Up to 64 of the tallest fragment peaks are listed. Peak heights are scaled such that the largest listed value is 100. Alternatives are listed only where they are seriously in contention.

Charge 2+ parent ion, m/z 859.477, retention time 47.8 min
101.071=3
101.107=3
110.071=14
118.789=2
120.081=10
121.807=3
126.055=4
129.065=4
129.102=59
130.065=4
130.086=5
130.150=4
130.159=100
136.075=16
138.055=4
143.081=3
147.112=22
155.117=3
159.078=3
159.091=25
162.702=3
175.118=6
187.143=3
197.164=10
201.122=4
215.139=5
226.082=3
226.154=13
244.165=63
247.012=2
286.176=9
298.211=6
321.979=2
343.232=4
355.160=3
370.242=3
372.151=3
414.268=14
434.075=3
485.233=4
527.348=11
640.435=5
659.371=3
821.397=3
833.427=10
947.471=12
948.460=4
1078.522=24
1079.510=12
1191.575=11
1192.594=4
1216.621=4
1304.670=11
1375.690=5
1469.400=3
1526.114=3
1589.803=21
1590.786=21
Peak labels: 147.112 -> y1 +K, 244.165 -> y2 +P, 659.371 -> y7, 833.427 -> y9 +SS, 947.471 -> y10 +N, 1078.522 -> y11 +M, 1191.575 -> y12 +I, 1375.690 -> y14 +AL, 343.232 -> b3 +KTI, 414.268 -> b4 +A, 527.348 -> b5 +L, 640.435 -> b6 +I, 1304.670 -> b13, 129.102 -> y1-18, 130.086 -> y1-17, 226.154 -> y2-18, 101.107 -> a1, 286.176 -> int TIA, 298.211 -> int IAL
Matches:
* KTIALIMNSSGSTGLPK	near certain, 99%
Calculated monoisotopic mass: 1716.9444 Da
Backbone bonds with an ion: 10 of 16
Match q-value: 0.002
Observed mass: 1716.939 Da
Specificity: one end was not made by the enzyme
Residues the ladder does not order: K1-I3, G11-T13, G14-L15

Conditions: The proteins were cleaved with trypsin. Setup: Q Exactive, HCD.